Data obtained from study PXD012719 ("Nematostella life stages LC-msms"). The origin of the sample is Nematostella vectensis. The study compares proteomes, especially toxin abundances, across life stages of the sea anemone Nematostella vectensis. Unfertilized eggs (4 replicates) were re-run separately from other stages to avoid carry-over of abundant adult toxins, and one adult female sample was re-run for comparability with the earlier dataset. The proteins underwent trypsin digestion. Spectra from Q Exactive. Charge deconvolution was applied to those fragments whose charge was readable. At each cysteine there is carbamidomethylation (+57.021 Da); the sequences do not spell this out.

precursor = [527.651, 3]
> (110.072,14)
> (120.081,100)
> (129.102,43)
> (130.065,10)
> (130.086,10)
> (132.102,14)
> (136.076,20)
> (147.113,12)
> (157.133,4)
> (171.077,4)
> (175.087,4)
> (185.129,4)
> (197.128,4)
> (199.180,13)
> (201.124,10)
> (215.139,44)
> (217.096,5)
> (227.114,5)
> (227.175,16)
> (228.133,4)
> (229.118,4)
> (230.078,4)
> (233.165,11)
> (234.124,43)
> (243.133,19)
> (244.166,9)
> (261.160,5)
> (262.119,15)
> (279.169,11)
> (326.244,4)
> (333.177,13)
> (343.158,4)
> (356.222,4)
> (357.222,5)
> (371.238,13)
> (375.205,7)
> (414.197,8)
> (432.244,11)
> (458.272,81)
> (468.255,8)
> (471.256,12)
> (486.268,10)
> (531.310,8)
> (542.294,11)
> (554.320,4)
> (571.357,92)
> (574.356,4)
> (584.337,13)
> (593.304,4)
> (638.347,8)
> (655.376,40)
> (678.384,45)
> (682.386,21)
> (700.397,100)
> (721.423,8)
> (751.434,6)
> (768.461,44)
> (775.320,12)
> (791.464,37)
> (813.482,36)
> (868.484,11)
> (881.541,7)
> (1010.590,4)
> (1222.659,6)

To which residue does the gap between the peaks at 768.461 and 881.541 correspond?
Peak-to-peak difference 113.080; matches leucine or isoleucine (L/I), residue mass 113.084.

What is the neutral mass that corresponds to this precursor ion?
By the relation M = (m/z − 1.00728) × 3, M is 1579.931 Da.

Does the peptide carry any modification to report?
The answer is no.

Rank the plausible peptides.
* IKNDIALLELSRPV	high, 98%

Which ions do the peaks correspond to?
* 157.133 = internal IA-CO
* 185.129 = internal IA
* 197.128 = y2-H2O
* 199.180 = internal LL-CO
* 201.124 = internal LS
* 215.139 = y2
* 227.175 = internal LL
* 229.118 = internal DI
* 230.078 = internal ND
* 243.133 = internal LE
* 343.158 = internal NDI
* 357.222 = internal LSR
* 371.238 = y3
* 414.197 = internal NDIA
* 458.272 = y4
* 471.256 = b4
* 486.268 = internal ELSR
* 571.357 = y5
* 584.337 = b5
* 638.347 = b6-NH3
* 655.376 = b6
* 682.386 = y6-H2O
* 700.397 = y6
* 751.434 = b7-NH3
* 768.461 = b7
* 813.482 = y7
* 881.541 = b8
* 1010.590 = b9